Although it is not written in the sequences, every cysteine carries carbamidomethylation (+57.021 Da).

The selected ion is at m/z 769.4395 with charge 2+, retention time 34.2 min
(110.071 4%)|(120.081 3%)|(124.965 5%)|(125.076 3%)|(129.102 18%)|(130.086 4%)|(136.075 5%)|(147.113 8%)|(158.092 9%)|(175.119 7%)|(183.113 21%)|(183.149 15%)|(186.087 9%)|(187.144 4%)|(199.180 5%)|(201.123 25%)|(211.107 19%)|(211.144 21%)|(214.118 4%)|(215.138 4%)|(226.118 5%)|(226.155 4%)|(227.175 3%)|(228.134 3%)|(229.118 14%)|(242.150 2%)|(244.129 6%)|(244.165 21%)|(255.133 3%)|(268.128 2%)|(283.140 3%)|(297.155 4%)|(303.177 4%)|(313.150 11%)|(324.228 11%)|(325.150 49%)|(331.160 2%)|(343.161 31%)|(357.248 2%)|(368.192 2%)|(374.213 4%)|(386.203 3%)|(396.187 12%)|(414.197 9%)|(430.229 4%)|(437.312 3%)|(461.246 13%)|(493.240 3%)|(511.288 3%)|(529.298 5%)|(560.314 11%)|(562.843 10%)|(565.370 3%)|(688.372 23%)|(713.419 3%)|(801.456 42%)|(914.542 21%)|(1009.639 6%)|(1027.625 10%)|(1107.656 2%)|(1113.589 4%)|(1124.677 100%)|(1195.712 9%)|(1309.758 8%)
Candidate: EVNAPLILQVSAGAR
Probability: 99%
Alternative assignments: none
Modified residues: none | Calculated monoisotopic mass: 1536.8624 Da | Error: +1.3 ppm | Bond coverage: 12 of 14 | Order taken from the database: E1-V2, G13-A14
Fragment ions: y1-NH3+ 158.09, y1+ 175.12, internal PL-CO 183.15, internal NA 186.09, internal LI-CO 199.18, a2+ 201.12, b2-H2O+ 211.11, internal PL 211.14, internal VN 214.12, internal LI 227.18, internal QV 228.13, b2+ 229.12, internal LQ 242.15, internal NAP 283.14, y3+ 303.18, internal PLI 324.23, b3-H2O+ 325.15, b3+ 343.16, y4+ 374.21, a4+ 386.20, b4-H2O+ 396.19, b4+ 414.20, internal PLIL 437.31, y5+ 461.25, b5-H2O+ 493.24, y6+ 560.31, y11++ 562.84, internal PLILQ 565.37, y7+ 688.37, y8+ 801.46, y9+ 914.54, y10+ 1027.63, y11-NH3+ 1107.66, y11+ 1124.68, y12+ 1195.71, y13+ 1309.76
Probably co-isolated: VSDKVALLQNLLPK [z=2] - y1+ 147.11, y2+ 244.17, y3+ 357.25, b4+ 430.23, b5+ 529.30, b7+ 713.42, y9+ 1009.64

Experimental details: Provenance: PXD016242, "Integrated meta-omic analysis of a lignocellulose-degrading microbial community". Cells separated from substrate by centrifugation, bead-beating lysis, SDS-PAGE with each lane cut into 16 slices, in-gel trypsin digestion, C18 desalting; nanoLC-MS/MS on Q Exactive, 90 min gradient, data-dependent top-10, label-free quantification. Experimental condition: organism: SEM1b microbial consortium (Ruminiclostridium thermocellum, Coprothermobacter proteolyticus, Methanothermobacter thermautotrophicus and others); material: cells from culture; medium: spruce cellulose medium; time: 13 h. The protease used was trypsin. Recorded with HCD fragmentation (instrument: Q Exactive).